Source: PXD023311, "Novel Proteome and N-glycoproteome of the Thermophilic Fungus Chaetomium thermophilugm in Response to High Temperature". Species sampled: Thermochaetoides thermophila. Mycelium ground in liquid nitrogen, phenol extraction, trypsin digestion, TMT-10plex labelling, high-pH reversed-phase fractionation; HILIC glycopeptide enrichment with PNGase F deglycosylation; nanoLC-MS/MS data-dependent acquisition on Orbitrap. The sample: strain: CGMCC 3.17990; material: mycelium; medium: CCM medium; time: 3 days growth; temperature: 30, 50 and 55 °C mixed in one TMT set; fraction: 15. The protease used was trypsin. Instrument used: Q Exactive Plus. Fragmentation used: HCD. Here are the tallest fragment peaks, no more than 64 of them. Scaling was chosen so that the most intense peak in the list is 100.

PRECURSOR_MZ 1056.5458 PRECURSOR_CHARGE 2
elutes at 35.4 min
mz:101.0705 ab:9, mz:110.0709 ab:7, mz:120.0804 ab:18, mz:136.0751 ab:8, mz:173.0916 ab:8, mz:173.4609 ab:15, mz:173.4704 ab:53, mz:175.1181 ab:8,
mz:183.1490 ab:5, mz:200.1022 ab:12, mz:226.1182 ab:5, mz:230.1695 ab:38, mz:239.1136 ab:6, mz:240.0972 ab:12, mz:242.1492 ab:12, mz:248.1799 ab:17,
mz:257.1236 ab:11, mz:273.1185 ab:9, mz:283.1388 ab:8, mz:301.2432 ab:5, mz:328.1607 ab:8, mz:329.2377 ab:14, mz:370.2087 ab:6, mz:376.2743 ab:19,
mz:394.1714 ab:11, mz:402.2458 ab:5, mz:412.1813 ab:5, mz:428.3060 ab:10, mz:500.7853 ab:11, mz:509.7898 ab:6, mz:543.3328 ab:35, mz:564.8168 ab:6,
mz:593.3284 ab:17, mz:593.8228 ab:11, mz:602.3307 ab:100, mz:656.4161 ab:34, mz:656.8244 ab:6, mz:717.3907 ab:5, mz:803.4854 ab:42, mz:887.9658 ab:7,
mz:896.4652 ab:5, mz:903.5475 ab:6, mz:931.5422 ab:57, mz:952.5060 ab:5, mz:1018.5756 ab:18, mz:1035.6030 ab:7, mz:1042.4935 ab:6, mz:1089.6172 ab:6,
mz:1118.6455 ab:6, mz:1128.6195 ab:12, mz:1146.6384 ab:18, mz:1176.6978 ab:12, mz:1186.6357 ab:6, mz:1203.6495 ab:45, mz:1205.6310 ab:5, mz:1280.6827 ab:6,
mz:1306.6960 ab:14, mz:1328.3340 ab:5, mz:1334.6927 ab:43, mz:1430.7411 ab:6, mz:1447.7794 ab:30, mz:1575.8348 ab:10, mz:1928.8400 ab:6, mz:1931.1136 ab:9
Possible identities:
1. [+229.1629]-VVDIFQSQGMIQQATAF (prob. 90%)
Calculated monoisotopic mass: 2111.0924 Da; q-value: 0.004; Source protein: Clathrin heavy chain (CTHT_0072960, G0SHQ1); Species: Chaetomium thermophilum
Fragment matches:
mz,ion
101.07,imm Q
120.08,imm F
173.09,int. AT
200.10,int. QA
230.17,whole tag
242.15,int. IQ
257.12,int. QQ
273.12,int. SQG
301.24,a1
328.16,int. QQA
329.24,b1
370.21,int. IQQ
428.31,b2
543.33,b3
656.42,b4
803.49,b5
903.55,a6
931.54,b6
1018.58,b7
1118.65,a8
1128.62,b8-H2O
1146.64,b8
1186.64,b9-NH3
1203.65,b9
1306.70,a10
1334.69,b10
1430.74,b11-NH3
1447.78,b11
1575.83,b12